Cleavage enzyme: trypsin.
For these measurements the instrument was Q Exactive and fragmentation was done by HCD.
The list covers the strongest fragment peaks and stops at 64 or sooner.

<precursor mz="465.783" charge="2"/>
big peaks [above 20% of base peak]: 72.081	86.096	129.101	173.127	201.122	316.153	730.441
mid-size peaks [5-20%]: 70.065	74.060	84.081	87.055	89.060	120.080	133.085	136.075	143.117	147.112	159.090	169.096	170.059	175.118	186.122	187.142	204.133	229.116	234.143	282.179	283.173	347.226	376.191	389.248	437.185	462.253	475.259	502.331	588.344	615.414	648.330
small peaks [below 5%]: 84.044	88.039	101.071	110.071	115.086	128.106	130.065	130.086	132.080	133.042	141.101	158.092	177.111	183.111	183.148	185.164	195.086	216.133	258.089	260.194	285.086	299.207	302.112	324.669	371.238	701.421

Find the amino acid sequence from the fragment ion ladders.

The precursor sits at m/z 465.783 with charge 2+, so the neutral mass is 929.551 Da.

The y series is read from the C-terminus and starts from water plus a proton (19.018):
y1 147.112: +128.094 = K
y2 204.133: +57.021 = G
y3 389.248: +185.115 = K(+57.02)
y4 502.331: +113.083 = L/I
y5 615.414: +113.083 = L/I
y6 730.441: +115.027 = D
Going from the last y ion to the whole peptide (MH+): 200.12 = maybe L/I + S, or T + V; order not shown

From these steps alone: (200.12 Da)DLLK(+57.02)GK. Leu and Ile weigh the same, so both are written L.

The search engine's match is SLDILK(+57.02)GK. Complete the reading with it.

200.12: SL, 200.116 by calculation
Its calculated mass is 929.555 Da, and the precursor gives 929.551.

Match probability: 0.90
Peak labels:
m/z 147.11: y1
m/z 204.13: y2
m/z 389.25: y3
m/z 502.33: y4
m/z 615.41: y5
m/z 730.44: y6
m/z 201.12: b2
m/z 129.10: y1-H2O
m/z 130.09: y1-NH3
m/z 186.12: y2-H2O
m/z 371.24: y3-H2O
m/z 183.11: b2-H2O
m/z 173.13: a2
m/z 229.12: LD internal
m/z 299.21: LK(+57.02) internal
m/z 84.08: K-NH3 immonium
m/z 86.10: L/I immonium
m/z 88.04: D immonium